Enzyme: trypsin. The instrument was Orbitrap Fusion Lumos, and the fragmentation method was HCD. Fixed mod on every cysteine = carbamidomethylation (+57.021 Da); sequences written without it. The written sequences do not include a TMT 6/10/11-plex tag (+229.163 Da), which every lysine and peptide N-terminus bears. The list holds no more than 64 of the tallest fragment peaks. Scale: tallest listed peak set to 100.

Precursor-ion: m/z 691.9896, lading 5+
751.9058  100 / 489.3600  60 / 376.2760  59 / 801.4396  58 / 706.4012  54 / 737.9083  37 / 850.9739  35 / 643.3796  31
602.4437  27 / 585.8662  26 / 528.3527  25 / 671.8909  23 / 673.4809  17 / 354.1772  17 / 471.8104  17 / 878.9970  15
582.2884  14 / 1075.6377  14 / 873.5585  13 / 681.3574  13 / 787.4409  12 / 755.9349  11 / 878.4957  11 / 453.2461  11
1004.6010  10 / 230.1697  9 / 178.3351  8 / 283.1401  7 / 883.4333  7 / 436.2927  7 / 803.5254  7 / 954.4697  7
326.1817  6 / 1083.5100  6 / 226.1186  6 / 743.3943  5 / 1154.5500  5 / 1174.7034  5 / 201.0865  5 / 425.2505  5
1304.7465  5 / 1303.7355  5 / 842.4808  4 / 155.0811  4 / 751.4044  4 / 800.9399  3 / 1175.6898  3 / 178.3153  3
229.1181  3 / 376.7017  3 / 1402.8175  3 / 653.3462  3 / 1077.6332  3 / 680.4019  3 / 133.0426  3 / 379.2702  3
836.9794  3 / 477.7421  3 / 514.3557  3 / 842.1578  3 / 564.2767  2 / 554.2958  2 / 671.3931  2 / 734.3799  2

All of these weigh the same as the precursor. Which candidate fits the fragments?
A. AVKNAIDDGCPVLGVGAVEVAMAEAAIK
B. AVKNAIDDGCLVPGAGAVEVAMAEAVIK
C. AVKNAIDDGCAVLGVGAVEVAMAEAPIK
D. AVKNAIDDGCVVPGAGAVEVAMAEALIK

Answer: D
A count of matched b and y ions gives 10 for A, 10 for B, 10 for C and 20 for D.

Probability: 0.99
What each peak is: {"immonium C(cam)": 133.04, "internal PG": 155.08, "internal AE": 201.09, "internal PGA": 226.12, "internal ID": 229.12, "whole tag": 230.17, "internal PGAG": 283.14, "internal PGAGA": 354.18, "y(1)+": 376.28, "b(3)++": 379.27, "b(4)++": 436.29, "internal PGAGAV": 453.25, "b(5)++": 471.81, "y(2)+": 489.36, "b(6)++": 528.35, "b(7)++": 585.87, "y(3)+": 602.44, "b(8)++": 643.38, "b(9)++": 671.89, "y(4)+": 673.48, "b(10)-NH3++": 743.39, "b(10)++": 751.91, "b(11)++": 801.44, "b(12)++": 850.97, "y(6)+": 873.56, "y(16)++": 878.50, "y(16)++ isotope": 879.00, "y(7)+": 1004.60, "y(8)+": 1075.64, "y(9)+": 1174.70, "y(11)+": 1402.82}